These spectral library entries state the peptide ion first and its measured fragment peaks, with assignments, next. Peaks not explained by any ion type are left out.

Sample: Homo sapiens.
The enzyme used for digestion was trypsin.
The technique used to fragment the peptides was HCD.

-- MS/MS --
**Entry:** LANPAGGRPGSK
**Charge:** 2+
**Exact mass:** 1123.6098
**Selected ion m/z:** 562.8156
m/z & Intensität & Zuordnung \\
129.103 & 21 & y1-H2O \\
130.086 & 7 & y1-NH3 \\
141.102 & 6 & internal-PA-CO \\
147.113 & 19 & y1 \\
157.134 & 21 & a2 \\
169.098 & 6 & internal-PA \\
185.129 & 45 & b2 \\
186.087 & 6 & internal-AN \\
212.103 & 10 & internal-NP \\
283.141 & 3 & internal-ANP \\
299.171 & 24 & b3 \\
365.202 & 3 & y8(2+) \\
388.221 & 6 & y4 \\
396.225 & 3 & b4 \\
413.730 & 85 & y9(2+) \\
461.746 & 3 & y10-H2O(2+) \\
462.240 & 17 & y10-NH3(2+) \\
470.751 & 40 & y10(2+) \\
497.757 & 3 & y11-NH3(2+) \\
506.267 & 9 & y11(2+) \\
554.293 & 7 & p-NH3(2+) \\
601.335 & 3 & y6 \\
658.361 & 41 & y7 \\
729.401 & 24 & y8 \\
809.425 & 3 & y9-NH3 \\
826.452 & 100 & y9 \\
940.492 & 9 & y10 \\
1011.536 & 3 & y11 \\
Confidence: 99%

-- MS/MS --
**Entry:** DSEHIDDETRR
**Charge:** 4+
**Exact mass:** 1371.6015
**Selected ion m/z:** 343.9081
m/z & Intensität & Zuordnung \\
102.055 & 14 & imm(E) \\
110.072 & 73 & imm(H) \\
112.087 & 13 & imm(R-NH3) \\
158.092 & 8 & y1-NH3 \\
175.071 & 17 & a2 \\
175.119 & 68 & y1 \\
216.638 & 80 & y3(2+) \\
223.156 & 11 & internal-HI-CO \\
249.098 & 42 & internal-EH-H2O \\
251.150 & 8 & internal-HI \\
267.109 & 12 & internal-EH \\
281.159 & 56 & y4(2+) \\
338.673 & 58 & y5(2+) \\
347.841 & 66 & y8(3+) \\
387.674 & 6 & y6-NH3(2+) \\
396.186 & 91 & y6(2+) \\
415.242 & 7 & y3-NH3 \\
419.865 & 13 & y10(3+) \\
452.728 & 100 & y7(2+) \\
481.208 & 6 & internal-HIDD \\
521.257 & 27 & y8(2+) \\
Confidence: 99%

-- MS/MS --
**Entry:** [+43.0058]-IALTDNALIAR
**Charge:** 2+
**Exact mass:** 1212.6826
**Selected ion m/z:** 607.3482
m/z & Intensität & Zuordnung \\
129.102 & 82 & a1 \\
157.097 & 86 & b1 \\
157.133 & 16 & internal-AL-CO \\
175.119 & 21 & y1 \\
185.128 & 24 & internal-AL \\
187.144 & 8 & internal-LT-CO \\
197.129 & 3 & internal-LT-H2O \\
199.181 & 8 & internal-LI-CO \\
215.139 & 7 & internal-LT \\
217.081 & 3 & internal-TD \\
227.174 & 6 & internal-LI \\
228.134 & 100 & b2 \\
246.156 & 17 & y2 \\
268.165 & 3 & internal-ALT-H2O \\
286.176 & 5 & internal-ALT \\
298.213 & 5 & internal-ALI \\
313.224 & 4 & a3 \\
341.219 & 9 & b3 \\
342.214 & 3 & y3-NH3 \\
359.239 & 15 & y3 \\
402.161 & 4 & internal-TDNA \\
414.196 & 3 & internal-DNAL \\
414.270 & 6 & a4 \\
442.265 & 3 & b4 \\
472.322 & 11 & y4 \\
484.778 & 3 & y9-H2O(2+) \\
520.296 & 6 & y10-H2O(2+) \\
543.361 & 9 & y5 \\
657.403 & 33 & y6 \\
742.373 & 6 & b7 \\
755.398 & 3 & y7-NH3 \\
772.430 & 41 & y7 \\
855.463 & 4 & b8 \\
856.453 & 5 & y8-NH3 \\
873.478 & 97 & y8 \\
968.545 & 4 & b9 \\
986.564 & 27 & y9 \\
1039.577 & 4 & b10 \\
1057.599 & 38 & y10 \\
Confidence: 99%

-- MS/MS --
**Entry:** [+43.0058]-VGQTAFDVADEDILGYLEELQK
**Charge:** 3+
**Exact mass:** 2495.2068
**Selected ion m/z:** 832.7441
m/z & Intensität & Zuordnung \\
101.071 & 15 & imm(Q) \\
102.055 & 15 & imm(E) \\
115.087 & 54 & a1 \\
120.081 & 64 & imm(F) \\
129.102 & 15 & y1-H2O \\
130.086 & 9 & y1-NH3 \\
136.076 & 49 & imm(Y) \\
143.082 & 56 & b1 \\
145.097 & 10 & internal-TA-CO \\
147.113 & 34 & y1 \\
159.077 & 6 & internal-AD-CO \\
171.112 & 9 & internal-VA \\
173.092 & 32 & internal-TA \\
186.087 & 24 & internal-GQ \\
187.071 & 8 & internal-AD \\
200.104 & 9 & b2 \\
215.101 & 8 & internal-DV \\
230.114 & 7 & internal-QT \\
242.150 & 12 & internal-LQ \\
245.075 & 8 & internal-DE \\
258.146 & 10 & y2-NH3 \\
360.104 & 9 & internal-DED \\
388.254 & 14 & y3 \\
411.197 & 13 & b4-H2O \\
429.205 & 11 & b4 \\
482.236 & 31 & b5-H2O \\
517.298 & 11 & y4 \\
646.341 & 25 & y5 \\
759.419 & 40 & y6 \\
922.475 & 36 & y7 \\
979.512 & 100 & y8 \\
1092.594 & 38 & y9 \\
1303.663 & 9 & y11-NH3 \\
Confidence: 99%